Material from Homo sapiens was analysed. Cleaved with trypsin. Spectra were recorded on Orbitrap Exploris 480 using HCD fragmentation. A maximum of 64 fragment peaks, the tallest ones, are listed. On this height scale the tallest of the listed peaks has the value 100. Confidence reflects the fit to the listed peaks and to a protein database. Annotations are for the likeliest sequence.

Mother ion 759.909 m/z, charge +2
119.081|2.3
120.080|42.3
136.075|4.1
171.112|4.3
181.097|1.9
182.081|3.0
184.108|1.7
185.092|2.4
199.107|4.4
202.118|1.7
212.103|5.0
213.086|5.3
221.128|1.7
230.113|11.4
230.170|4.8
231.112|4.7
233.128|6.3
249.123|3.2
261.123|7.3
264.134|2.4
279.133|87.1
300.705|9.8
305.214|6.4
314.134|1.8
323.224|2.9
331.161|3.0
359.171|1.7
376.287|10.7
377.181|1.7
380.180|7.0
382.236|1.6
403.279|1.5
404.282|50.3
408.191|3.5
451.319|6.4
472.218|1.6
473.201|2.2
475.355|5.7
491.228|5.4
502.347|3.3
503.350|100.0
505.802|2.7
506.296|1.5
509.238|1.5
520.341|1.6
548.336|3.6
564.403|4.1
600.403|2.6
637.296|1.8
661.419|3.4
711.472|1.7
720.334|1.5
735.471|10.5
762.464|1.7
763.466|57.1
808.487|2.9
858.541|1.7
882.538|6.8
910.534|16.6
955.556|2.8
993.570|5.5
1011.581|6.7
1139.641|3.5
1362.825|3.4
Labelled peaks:
ion	m/z
y1 +Y	182.081
y2 +P	279.133
y3 +T	380.180
b1 +(tmtpro)-V	404.282
b2 +V	503.350
b3 +P	600.403
b4 +Y	763.466
b5 +F	910.534
b6 +T	1011.581
b7 +Q	1139.641
y2-H2O	261.123
b6-H2O	993.570
a1	376.287
a2	475.355
a4	735.471
a5	882.538
internal TP-CO	171.112
internal TP-H2O	181.097
internal TP	199.107
internal TQ-CO	202.118
internal TQ-H2O	212.103
internal FT-CO	221.128
internal TQ	230.113
internal FT-H2O	231.112
internal FT	249.123
internal TQT	331.161
internal FTQ-H2O	359.171
internal FTQ	377.181
internal PYF	408.191
internal PYFT	509.238
internal PYFTQ	637.296
immonium F	120.080
immonium Y	136.075
cleaved tag	305.214
Possible sequences:
1. (tmtpro)-VVPYFTQTPY, 0.99
Mods: a TMTpro tag on the N-terminus
Chemical formula: C68[13C]7H108N12[15N]2O19
Theoretical neutral mass: 1517.8091 Da
Intensity explained: 84%
From protein: Basement membrane-specific heparan sulfate proteoglycan core protein (HSPG2, P98160)
Location: 3662-3671
Species: Homo sapiens
Cleavage: one end was not made by the enzyme